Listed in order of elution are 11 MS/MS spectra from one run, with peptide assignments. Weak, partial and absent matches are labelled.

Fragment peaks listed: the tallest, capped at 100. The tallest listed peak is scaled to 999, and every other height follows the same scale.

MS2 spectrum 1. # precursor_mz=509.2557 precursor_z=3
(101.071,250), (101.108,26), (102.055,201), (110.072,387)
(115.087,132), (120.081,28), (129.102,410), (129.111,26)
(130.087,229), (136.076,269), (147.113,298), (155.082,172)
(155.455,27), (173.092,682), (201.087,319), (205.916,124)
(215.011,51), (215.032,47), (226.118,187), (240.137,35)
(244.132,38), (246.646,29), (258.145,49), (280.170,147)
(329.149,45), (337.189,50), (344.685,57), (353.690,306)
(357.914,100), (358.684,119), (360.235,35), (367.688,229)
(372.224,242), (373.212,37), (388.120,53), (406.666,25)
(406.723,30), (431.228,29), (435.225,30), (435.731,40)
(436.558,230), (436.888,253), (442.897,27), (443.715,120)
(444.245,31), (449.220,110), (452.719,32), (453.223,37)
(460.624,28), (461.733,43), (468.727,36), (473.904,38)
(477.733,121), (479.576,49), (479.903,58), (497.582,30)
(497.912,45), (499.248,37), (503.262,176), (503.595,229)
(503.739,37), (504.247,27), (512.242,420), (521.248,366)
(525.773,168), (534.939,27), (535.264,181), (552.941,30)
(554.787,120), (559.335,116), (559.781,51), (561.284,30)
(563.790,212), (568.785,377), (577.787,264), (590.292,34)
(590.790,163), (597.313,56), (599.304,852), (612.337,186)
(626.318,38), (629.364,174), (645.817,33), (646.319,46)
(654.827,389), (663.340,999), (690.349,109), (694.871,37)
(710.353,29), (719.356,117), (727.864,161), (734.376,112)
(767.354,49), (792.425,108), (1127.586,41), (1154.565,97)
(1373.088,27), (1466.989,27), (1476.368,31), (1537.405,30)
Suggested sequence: AEQFYRGDAQGRK (99%)
Calculated mass: 1524.7433 Da
Fragment assignments:
- imm(Q), 101.071
- imm(K), 101.108
- imm(E), 102.055
- imm(F), 120.081
- y1-H2O, 129.102
- y1-NH3, 130.087
- imm(Y), 136.076
- y1, 147.113
- a2, 173.092
- b2, 201.087
- y5^2+, 280.170
- b3, 329.149
- y3, 360.235
- y8-NH3^2+, 435.731
- y8^2+, 444.245
- parent-H2O^3+, 503.262
- parent-H2O^3+ 13C, 503.595
- y9^2+, 525.773
- y5, 559.335
- y10-NH3^2+, 590.790
- y10^2+, 599.304
- y11-NH3^2+, 654.827
- y11^2+, 663.340
- y12-NH3^2+, 719.356
- y12^2+, 727.864

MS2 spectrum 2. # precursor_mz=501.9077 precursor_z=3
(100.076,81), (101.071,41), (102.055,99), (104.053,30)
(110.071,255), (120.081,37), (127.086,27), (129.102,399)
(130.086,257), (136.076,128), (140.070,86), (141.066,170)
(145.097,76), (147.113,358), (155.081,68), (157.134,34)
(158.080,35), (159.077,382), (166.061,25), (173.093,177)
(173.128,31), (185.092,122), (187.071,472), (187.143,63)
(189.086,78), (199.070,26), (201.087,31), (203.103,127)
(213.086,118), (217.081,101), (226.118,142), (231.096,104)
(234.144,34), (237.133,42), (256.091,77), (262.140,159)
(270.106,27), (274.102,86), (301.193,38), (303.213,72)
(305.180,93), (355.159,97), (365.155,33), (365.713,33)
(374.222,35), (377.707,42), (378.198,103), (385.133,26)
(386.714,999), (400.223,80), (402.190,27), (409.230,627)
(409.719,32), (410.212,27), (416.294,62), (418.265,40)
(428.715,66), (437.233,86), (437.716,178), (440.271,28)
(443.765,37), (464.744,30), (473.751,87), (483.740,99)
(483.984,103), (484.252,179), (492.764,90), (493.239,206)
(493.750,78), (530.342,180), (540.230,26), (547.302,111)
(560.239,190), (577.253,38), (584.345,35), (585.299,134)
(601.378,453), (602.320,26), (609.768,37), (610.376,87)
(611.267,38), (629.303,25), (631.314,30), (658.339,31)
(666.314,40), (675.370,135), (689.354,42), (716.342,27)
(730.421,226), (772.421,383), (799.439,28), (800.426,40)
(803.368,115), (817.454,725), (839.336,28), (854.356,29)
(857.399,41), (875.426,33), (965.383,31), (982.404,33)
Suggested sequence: ATIVHQDQAYDDK (99%)
Calculated mass: 1502.7001 Da
Fragment assignments:
- imm(Q), 101.071
- imm(H), 110.071
- y1-H2O, 129.102
- y1-NH3, 130.086
- imm(Y), 136.076
- a2, 145.097
- y1, 147.113
- b2-H2O, 155.081
- b2, 173.093
- y3^2+, 189.086
- y2, 262.140
- y4, 540.230
- y9^2+, 560.239
- y10^2+, 609.768
- y5, 611.267
- y11^2+, 666.314
- y7, 854.356
- b8-H2O, 875.426
- y8-NH3, 965.383
- y8, 982.404

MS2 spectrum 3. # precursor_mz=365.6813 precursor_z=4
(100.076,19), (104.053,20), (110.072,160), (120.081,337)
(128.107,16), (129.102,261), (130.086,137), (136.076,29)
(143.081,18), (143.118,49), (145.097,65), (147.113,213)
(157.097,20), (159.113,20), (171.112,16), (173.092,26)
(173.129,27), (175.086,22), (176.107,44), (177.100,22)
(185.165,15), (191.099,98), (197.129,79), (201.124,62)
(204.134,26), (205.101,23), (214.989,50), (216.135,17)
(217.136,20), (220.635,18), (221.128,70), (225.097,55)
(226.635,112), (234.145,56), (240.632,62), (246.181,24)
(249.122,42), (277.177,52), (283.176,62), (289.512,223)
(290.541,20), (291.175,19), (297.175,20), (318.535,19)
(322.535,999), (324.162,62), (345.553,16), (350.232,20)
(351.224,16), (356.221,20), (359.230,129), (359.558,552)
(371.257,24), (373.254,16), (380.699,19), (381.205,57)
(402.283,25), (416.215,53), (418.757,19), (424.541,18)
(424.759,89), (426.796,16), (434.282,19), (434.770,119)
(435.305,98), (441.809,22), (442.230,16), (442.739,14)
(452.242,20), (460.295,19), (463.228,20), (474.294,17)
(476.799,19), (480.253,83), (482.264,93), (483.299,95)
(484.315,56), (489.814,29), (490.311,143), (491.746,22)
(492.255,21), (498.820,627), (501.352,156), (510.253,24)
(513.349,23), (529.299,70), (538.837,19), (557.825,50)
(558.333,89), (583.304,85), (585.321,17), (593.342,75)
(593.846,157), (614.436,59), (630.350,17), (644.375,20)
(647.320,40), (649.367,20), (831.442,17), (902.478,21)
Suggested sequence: TSHTMAAIHESFK (98%)
Calculated mass: 1458.6925 Da
Fragment assignments:
- imm(M), 104.053
- imm(H), 110.072
- imm(F), 120.081
- y1-H2O, 129.102
- y1-NH3, 130.086
- y1, 147.113
- y5^2+, 324.162
- y6^2+, 380.699
- y7^2+, 416.215
- y11^3+, 424.541
- y8-H2O^2+, 442.739
- y4, 510.253
- y5, 647.320
- y7, 831.442
- y8, 902.478

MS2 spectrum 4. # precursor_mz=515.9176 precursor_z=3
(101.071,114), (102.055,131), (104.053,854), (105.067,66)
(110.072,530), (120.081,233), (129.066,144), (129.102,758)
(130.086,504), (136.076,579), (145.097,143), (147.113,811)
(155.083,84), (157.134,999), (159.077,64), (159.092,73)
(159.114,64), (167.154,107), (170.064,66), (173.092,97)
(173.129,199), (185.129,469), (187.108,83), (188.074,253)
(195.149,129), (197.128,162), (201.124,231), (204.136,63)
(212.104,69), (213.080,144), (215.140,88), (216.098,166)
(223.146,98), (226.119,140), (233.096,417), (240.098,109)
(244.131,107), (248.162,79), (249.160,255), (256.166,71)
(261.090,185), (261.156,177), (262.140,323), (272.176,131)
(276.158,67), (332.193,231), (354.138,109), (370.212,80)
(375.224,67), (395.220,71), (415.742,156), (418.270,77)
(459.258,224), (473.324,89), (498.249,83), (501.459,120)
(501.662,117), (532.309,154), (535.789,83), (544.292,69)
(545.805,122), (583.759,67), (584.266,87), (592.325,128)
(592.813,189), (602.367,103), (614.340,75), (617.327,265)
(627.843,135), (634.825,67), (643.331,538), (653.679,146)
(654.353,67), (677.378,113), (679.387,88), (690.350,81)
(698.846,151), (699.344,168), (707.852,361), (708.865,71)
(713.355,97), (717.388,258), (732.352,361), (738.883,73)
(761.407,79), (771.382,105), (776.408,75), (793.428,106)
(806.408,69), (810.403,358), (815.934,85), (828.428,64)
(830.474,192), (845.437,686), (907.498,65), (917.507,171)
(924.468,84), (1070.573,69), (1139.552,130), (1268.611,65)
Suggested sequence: METNYQRFTIDK (99%)
Calculated mass: 1544.7293 Da
Fragment assignments:
- imm(Q), 101.071
- imm(E), 102.055
- imm(M), 104.053
- imm(F), 120.081
- y1-H2O, 129.102
- y1-NH3, 130.086
- imm(Y), 136.076
- y1, 147.113
- a2, 233.096
- y2-H2O, 244.131
- b2, 261.090
- y2, 262.140
- y3, 375.224
- y8^2+, 535.789
- y9^2+, 592.813
- y10^2+, 643.331
- y11-H2O^2+, 698.846
- y11-NH3^2+, 699.344
- y11^2+, 707.852
- y7, 907.498
- y8, 1070.573
Probably co-isolated: LSLDELGRK [z=2] - b2 201.124, y4 473.324, y5 602.367, y6 717.388, y7 830.474, y8 917.507

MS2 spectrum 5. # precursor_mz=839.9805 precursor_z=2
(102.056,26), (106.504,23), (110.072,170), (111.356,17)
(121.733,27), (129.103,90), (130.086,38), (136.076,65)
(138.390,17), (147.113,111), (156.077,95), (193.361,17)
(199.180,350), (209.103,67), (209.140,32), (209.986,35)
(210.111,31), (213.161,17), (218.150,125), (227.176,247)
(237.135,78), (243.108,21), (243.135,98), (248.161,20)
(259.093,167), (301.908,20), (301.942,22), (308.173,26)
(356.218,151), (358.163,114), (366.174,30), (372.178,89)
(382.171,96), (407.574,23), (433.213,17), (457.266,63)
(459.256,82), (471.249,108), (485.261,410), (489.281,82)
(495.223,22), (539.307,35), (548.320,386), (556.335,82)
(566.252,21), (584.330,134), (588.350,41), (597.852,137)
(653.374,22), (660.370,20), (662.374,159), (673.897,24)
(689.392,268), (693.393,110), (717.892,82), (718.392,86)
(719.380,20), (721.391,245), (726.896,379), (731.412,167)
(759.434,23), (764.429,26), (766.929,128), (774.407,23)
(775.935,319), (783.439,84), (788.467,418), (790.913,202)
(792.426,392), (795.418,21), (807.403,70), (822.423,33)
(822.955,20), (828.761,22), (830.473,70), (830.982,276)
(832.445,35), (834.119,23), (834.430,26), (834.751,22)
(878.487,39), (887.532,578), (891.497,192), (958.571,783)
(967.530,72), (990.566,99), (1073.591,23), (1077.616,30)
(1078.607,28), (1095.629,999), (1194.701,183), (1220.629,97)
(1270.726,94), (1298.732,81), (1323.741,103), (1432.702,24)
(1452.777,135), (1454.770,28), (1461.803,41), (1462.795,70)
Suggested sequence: LIEEVHAVVTVRDAK (99%)
Calculated mass: 1677.9414 Da
Fragment assignments:
- imm(E), 102.056
- imm(H), 110.072
- y1-H2O, 129.103
- y1-NH3, 130.086
- y1, 147.113
- a2, 199.180
- HA internal, 209.103
- VH-CO internal, 209.140
- y2, 218.150
- b2, 227.176
- VH internal, 237.135
- IE internal, 243.135
- EE internal, 259.093
- VHA internal, 308.173
- b3, 356.218
- EEV internal, 358.163
- IEE internal, 372.178
- a4, 457.266
- IEEV internal, 471.249
- b4, 485.261
- y4, 489.281
- EEVH internal, 495.223
- y10-H2O^2+, 539.307
- y10^2+, 548.320
- a5, 556.335
- b5, 584.330
- y5, 588.350
- y11^2+, 597.852
- y12-H2O^2+, 653.374
- y12^2+, 662.374
- b12^2+, 673.897
- y6, 689.392
- a6, 693.393
- y13-H2O^2+, 717.892
- y13-NH3^2+, 718.392
- b6, 721.391
- y13^2+, 726.896
- b13^2+, 731.412
- a7, 764.429
- b14^2+, 766.929
- b7-H2O, 774.407
- y14^2+, 783.439
- y7, 788.467
- b7, 792.426
- parent-H2O^2+, 830.982
- y8, 887.532
- b8, 891.497
- y9, 958.571
- b9, 990.566
- b10-H2O, 1073.591
- y10-H2O, 1077.616
- y10-NH3, 1078.607
- y10, 1095.629
- y11, 1194.701
- y12, 1323.741
- y13, 1452.777
- b13, 1461.803
- b13 13C, 1462.795

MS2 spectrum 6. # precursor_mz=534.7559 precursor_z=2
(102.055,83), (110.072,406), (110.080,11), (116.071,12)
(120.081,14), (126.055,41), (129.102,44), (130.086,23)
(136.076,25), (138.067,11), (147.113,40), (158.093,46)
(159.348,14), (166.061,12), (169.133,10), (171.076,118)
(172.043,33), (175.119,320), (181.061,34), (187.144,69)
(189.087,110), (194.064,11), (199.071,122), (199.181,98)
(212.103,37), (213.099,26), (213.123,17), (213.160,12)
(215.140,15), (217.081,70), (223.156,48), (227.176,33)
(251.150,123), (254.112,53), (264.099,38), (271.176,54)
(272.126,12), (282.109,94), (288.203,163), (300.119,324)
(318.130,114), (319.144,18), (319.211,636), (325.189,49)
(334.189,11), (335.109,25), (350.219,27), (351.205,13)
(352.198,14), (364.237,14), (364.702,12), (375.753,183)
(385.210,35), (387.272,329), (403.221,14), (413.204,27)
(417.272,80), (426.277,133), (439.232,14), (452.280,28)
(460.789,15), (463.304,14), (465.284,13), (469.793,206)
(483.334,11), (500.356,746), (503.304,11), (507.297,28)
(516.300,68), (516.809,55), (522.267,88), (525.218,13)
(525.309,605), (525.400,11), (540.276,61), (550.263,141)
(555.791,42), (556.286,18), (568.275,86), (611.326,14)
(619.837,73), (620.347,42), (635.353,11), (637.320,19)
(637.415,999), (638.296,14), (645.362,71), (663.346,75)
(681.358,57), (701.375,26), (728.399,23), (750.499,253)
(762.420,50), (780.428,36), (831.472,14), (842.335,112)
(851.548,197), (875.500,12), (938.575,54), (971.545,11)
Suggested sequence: LLCTGDDFGK (80%)
Fragment assignments:
- imm(F), 120.081
- y1-H2O, 129.102
- y1-NH3, 130.086
- y1, 147.113
- a2, 199.181
- b2, 227.176
- y3, 351.205
- y8, 842.335

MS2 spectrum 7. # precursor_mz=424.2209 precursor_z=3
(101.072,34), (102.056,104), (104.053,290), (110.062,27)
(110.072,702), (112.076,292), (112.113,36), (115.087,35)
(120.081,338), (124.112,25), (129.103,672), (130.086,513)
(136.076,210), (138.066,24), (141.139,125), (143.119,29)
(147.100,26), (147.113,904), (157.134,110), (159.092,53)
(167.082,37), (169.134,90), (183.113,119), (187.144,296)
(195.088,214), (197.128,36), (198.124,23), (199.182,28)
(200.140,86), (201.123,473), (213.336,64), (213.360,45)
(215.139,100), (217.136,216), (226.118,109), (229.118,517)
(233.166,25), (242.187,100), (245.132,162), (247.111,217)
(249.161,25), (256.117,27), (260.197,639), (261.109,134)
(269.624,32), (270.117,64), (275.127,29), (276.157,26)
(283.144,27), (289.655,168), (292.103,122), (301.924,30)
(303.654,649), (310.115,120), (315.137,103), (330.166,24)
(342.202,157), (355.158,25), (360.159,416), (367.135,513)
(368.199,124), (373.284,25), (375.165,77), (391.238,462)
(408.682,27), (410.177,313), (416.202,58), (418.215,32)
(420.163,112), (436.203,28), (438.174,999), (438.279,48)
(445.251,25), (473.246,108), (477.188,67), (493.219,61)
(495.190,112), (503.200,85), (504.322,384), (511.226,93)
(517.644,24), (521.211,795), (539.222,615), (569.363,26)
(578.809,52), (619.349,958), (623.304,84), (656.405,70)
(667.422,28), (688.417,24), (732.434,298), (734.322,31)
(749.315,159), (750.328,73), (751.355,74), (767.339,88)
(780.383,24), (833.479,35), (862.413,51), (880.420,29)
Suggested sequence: HGDGATLDIMLK (99%)
Calculated mass: 1269.6387 Da
Fragment assignments:
- imm(M), 104.053
- imm(H), 110.072
- y1-H2O, 129.103
- y1-NH3, 130.086
- y1, 147.113
- TL-CO internal, 187.144
- b2, 195.088
- TL-H2O internal, 197.128
- LD-CO internal, 201.123
- TL internal, 215.139
- IM-CO internal, 217.136
- LD internal, 229.118
- y2-H2O, 242.187
- IM internal, 245.132
- y2, 260.197
- b6-H2O^2+, 261.109
- b6^2+, 270.117
- b3-H2O, 292.103
- b3, 310.115
- TLD internal, 330.166
- LDI internal, 342.202
- DIM internal, 360.159
- b4, 367.135
- b8-H2O^2+, 375.165
- y3, 391.238
- a5, 410.177
- parent-H2O^3+, 418.215
- b5-H2O, 420.163
- b5, 438.174
- LDIM internal, 473.246
- y4, 504.322
- a6, 511.226
- b6-H2O, 521.211
- b6, 539.222
- y5, 619.349
- y6, 732.434
- b8-H2O, 749.315
- b8, 767.339
- y7, 833.479
- b9-H2O, 862.413
- b9, 880.420

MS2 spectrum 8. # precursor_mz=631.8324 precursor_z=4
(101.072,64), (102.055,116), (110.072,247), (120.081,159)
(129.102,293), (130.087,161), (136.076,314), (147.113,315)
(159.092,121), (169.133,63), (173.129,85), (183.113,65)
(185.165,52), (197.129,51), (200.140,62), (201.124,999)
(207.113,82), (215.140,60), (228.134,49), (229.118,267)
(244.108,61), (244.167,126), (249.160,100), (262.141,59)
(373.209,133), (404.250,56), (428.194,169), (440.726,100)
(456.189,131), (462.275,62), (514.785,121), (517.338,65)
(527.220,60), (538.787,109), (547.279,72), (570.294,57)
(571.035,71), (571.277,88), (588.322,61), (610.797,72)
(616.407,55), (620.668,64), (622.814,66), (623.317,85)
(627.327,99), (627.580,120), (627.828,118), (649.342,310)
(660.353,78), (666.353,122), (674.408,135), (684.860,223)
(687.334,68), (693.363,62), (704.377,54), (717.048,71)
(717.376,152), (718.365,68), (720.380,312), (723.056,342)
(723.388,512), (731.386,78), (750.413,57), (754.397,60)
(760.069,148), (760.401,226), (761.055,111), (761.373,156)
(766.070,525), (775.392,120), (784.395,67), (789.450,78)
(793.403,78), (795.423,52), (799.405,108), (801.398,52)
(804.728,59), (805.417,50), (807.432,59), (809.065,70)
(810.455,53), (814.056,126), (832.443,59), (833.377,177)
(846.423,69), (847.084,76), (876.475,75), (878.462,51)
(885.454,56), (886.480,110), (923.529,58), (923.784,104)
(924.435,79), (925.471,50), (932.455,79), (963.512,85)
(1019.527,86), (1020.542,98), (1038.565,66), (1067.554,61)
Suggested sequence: DLEGLHRAEQSLHDLQERLHK (99%)
Calculated mass: 2523.2942 Da
Fragment assignments:
- imm(Q), 101.072
- imm(E), 102.055
- imm(H), 110.072
- y1-H2O, 129.102
- y1-NH3, 130.087
- y1, 147.113
- a2, 201.124
- y5^3+, 228.134
- b2, 229.118
- y7^2+, 462.275
- y9^2+, 588.322
- y15^3+, 620.668
- parent-H2O^4+, 627.327
- parent-NH3^4+, 627.580
- parent-NH3^4+ 13C, 627.828
- y16^3+, 666.353
- y18^3+, 723.056
- y18^3+ 13C, 723.388
- y19^3+, 766.070
- b20^3+, 793.403
- b14^2+, 801.398
- y6, 810.455
- y8, 1038.565

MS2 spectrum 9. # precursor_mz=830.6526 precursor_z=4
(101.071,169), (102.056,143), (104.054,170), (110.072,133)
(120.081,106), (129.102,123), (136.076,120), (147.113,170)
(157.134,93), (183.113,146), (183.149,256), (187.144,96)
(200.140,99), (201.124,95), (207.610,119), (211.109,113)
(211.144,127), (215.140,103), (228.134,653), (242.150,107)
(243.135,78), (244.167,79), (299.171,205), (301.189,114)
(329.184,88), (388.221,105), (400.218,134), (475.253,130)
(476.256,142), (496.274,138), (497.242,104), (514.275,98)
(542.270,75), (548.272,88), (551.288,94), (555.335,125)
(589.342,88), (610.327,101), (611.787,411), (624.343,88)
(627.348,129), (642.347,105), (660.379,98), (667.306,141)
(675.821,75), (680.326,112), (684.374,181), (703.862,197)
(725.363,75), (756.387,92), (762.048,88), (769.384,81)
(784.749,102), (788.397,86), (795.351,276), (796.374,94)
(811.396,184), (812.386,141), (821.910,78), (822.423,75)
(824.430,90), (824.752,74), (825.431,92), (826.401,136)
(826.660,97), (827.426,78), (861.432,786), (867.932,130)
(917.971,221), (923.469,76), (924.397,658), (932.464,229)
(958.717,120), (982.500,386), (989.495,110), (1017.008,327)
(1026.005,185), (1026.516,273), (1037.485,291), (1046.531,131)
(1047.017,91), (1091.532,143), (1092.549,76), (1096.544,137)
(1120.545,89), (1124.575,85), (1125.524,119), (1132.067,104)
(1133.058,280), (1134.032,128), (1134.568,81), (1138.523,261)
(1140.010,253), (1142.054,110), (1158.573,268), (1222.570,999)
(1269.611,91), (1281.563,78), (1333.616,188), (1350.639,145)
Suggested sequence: AIAGDEHRRSVVDSLDIESMTIEDEYSGPK (99%)
Calculated mass: 3318.5674 Da
Fragment assignments:
- imm(E), 102.056
- imm(M), 104.054
- imm(H), 110.072
- y1-H2O, 129.102
- imm(Y), 136.076
- y1, 147.113
- a2, 157.134
- IAG internal, 242.150
- y2, 244.167
- y3, 301.189
- y4, 388.221
- y5, 551.288
- y6, 680.326
- b13^2+, 703.862
- y7, 795.351
- parent-NH3^4+, 826.401
- b16^2+, 861.432
- b17^2+, 917.971
- y8, 924.397
- b18^2+, 982.500
- b9-NH3, 989.495
- b19-H2O^2+, 1017.008
- b19^2+, 1026.005
- b19^2+ 13C, 1026.516
- y9, 1037.485
- b20^2+, 1091.532
- b21-H2O^2+, 1133.058
- y10, 1138.523
- b21^2+, 1142.054

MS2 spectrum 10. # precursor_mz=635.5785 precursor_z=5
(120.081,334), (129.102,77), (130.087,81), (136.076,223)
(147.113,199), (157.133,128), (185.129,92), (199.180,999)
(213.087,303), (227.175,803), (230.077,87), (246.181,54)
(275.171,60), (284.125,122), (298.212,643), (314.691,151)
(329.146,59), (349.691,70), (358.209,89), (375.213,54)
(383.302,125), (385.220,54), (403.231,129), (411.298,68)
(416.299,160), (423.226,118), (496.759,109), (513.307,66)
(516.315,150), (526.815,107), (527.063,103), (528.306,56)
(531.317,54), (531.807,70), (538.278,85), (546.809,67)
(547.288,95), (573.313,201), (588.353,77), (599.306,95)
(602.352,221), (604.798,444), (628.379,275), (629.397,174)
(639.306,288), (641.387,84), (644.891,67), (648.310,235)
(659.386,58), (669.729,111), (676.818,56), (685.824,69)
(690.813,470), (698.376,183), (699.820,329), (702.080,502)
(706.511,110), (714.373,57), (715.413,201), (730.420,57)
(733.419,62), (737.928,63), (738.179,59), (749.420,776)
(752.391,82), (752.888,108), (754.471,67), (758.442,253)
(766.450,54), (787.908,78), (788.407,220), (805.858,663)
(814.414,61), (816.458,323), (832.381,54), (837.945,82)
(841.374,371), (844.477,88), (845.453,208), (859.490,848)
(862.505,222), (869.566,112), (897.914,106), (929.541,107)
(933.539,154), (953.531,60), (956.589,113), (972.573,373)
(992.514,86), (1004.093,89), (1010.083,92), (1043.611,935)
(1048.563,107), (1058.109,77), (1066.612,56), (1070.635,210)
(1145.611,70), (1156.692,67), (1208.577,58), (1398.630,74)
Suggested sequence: ILIRPLYSNPPLNGARIAATILTSPDLRK (99%)
Calculated mass: 3172.8448 Da
Fragment assignments:
- y1-H2O, 129.102
- y1-NH3, 130.087
- imm(Y), 136.076
- y1, 147.113
- a2, 199.180
- b2, 227.175
- y5^2+, 314.691
- y6-NH3^2+, 349.691
- y6^2+, 358.209
- DLR internal, 385.220
- y3, 416.299
- y4-H2O, 513.307
- b9-H2O^2+, 526.815
- y5, 628.379
- y19^3+, 669.729
- y6-NH3, 698.376
- y20^3+, 702.080
- y6, 715.413
- b13-NH3^2+, 737.928
- y7, 816.458
- b7, 869.566
- y8, 929.541
- b8, 956.589
- y19^2+, 1004.093
- y20-H2O^2+, 1043.611
- b20-NH3^2+, 1058.109
- b20^2+, 1066.612
- b9, 1070.635
Probably co-isolated: LLAITELLQQK [z=2] - y2 275.171, b3 298.212, y3 403.231, b4 411.298, y4 516.315, y5 629.397, b6 641.387, b7 754.471, y6 758.442, y7 859.490, y8 972.573, y10 1156.692

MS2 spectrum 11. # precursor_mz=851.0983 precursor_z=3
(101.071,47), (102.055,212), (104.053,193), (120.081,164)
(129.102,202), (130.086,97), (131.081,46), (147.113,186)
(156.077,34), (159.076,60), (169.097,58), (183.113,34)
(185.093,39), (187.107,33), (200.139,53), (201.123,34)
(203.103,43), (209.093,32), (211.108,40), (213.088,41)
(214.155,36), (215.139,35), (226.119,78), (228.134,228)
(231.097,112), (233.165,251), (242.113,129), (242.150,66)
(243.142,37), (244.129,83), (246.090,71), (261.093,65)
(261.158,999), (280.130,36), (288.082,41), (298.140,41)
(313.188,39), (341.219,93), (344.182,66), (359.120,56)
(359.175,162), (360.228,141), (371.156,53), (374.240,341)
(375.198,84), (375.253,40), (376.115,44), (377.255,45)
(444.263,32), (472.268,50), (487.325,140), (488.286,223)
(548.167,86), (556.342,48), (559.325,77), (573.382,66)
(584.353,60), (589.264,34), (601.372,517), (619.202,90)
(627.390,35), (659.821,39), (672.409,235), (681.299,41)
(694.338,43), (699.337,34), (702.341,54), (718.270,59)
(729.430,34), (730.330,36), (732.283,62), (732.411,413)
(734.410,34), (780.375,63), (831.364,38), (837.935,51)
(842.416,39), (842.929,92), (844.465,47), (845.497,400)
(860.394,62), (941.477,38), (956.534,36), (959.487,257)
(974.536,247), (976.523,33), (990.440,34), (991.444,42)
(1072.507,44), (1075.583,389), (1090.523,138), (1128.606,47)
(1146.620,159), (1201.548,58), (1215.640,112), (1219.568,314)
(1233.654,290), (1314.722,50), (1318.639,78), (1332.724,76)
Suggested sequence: LFVQLAGDDMEVSATELMNILNK (99%)
Calculated mass: 2550.2710 Da
Fragment assignments:
- imm(Q), 101.071
- imm(E), 102.055
- imm(M), 104.053
- imm(F), 120.081
- y1-H2O, 129.102
- y1-NH3, 130.086
- y2^2+, 131.081
- y1, 147.113
- SA internal, 159.076
- VS-H2O internal, 169.097
- VS internal, 187.107
- VQ-CO internal, 200.139
- TE-CO internal, 203.103
- TE-H2O internal, 213.088
- QL-CO internal, 214.155
- VQ internal, 228.134
- TE internal, 231.097
- a2, 233.165
- QL internal, 242.150
- y2-NH3, 244.129
- MN internal, 246.090
- ME internal, 261.093
- b2, 261.158
- GDD internal, 288.082
- QLA internal, 313.188
- VQL internal, 341.219
- TEL internal, 344.182
- AGDD internal, 359.120
- LMN internal, 359.175
- b3, 360.228
- y3, 374.240
- DME internal, 376.115
- y4, 487.325
- b4, 488.286
- b5, 601.372
- b6, 672.409
- b7, 729.430
- y6, 732.411
- b8, 844.465
- y7, 845.497
- b9-H2O, 941.477
- y8-H2O, 956.534
- b9, 959.487
- y8, 974.536
- b10-H2O, 1072.507
- y9, 1075.583
- b10, 1090.523
- y10-H2O, 1128.606
- y10, 1146.620
- b11-H2O, 1201.548
- y11-H2O, 1215.640
- b11, 1219.568
- y11, 1233.654
- y12-H2O, 1314.722
- b12, 1318.639
- y12, 1332.724

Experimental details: Biological source: Mus musculus. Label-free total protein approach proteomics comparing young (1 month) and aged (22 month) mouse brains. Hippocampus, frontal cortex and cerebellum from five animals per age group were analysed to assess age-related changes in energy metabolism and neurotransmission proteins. Conditions of this sample: strain: C57BL/10J; extract: SDS lysate, MED FASP LysC and trypsin digest. The enzyme used for digestion was trypsin. The spectra come from Q Exactive HF, and fragmentation was by HCD.